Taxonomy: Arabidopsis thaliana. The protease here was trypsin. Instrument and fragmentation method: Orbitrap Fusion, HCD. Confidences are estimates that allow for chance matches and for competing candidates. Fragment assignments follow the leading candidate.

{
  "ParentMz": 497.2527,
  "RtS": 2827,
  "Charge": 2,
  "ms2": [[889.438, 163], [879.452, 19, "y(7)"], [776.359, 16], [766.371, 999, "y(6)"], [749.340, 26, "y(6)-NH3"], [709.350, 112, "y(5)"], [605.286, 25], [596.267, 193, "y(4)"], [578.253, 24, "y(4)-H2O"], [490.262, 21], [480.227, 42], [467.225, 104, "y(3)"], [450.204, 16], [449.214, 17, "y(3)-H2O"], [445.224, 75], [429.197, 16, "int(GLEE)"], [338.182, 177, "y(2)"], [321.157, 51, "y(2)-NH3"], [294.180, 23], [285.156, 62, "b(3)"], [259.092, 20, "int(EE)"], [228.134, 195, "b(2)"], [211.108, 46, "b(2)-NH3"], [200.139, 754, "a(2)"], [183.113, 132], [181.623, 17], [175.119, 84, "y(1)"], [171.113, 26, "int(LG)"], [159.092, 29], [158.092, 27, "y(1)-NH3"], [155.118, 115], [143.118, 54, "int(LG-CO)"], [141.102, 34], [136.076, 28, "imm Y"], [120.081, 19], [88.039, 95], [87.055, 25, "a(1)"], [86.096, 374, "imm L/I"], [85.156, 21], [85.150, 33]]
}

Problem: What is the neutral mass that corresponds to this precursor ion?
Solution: 992.491 Da, the result of (m/z minus 1.00728) times 2.

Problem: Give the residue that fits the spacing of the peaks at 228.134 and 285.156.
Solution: For a gap of 57.022, the match is glycine (G), with residue mass 57.021.

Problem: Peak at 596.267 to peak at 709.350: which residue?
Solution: The gap amounts to 113.083; the matching residue is leucine or isoleucine (L/I) at residue mass 113.084.

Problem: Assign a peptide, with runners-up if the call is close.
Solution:
* NLGLEEYR, probability 0.99

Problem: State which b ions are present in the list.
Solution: b2 and b3.

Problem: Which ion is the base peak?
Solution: The m/z 766.371 peak is y(6), meaning the last 6 residues (GLEEYR), charge 1+.

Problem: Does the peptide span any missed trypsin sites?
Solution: Zero missed sites.

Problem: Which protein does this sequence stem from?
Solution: 3-ketoacyl-CoA synthase 19 (KCS19, Q9LZ72), residues 63 to 70; the same sequence is also encoded elsewhere (other genes: 2).